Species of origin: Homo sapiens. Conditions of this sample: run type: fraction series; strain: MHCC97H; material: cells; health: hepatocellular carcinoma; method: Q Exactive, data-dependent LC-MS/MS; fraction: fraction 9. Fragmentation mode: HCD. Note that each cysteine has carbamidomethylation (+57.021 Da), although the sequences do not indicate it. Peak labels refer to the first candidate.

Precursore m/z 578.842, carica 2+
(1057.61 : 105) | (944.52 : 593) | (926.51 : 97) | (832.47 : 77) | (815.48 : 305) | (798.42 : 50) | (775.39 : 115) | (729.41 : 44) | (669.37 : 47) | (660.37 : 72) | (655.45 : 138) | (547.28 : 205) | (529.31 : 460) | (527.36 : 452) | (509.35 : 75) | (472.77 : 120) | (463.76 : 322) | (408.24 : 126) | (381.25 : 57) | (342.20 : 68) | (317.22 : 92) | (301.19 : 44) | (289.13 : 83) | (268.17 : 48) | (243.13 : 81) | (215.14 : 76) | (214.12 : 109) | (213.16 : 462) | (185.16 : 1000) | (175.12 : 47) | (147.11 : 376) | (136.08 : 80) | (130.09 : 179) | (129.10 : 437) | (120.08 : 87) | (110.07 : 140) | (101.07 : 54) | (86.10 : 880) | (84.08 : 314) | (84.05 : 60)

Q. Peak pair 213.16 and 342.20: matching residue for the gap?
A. With a residue mass of 129.04, glutamate (E) matches the gap of 129.04.

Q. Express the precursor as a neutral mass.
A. 1155.669 Da, where the mass equals 2 times (m/z − 1.00728).

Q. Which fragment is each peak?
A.
m/z 185.16: a2
m/z 86.10: imm. L/I
m/z 944.52: y8
m/z 213.16: b2
m/z 529.31: y9(2+)
m/z 527.36: y5
m/z 129.10: y1-H2O
m/z 147.11: y1
m/z 463.76: y8-H2O(2+)
m/z 84.08: imm. K-NH3
m/z 815.48: y7
m/z 130.09: y1-NH3
m/z 655.45: y6
m/z 408.24: y7(2+)
m/z 472.77: y8(2+)
m/z 1057.61: y9
m/z 926.51: y8-H2O
m/z 317.22: y3
m/z 289.13: internal-CK
m/z 243.13: internal-LE
m/z 215.14: internal-LE-CO
m/z 342.20: b3
m/z 84.05: imm. E-H2O
m/z 381.25: internal-PLGI
m/z 268.17: internal-PLG

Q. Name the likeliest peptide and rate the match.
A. VLECKPLGIK [99%]

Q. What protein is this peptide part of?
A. E3 ubiquitin-protein ligase RNF213 (RNF213, Q63HN8), residues 4345 to 4354.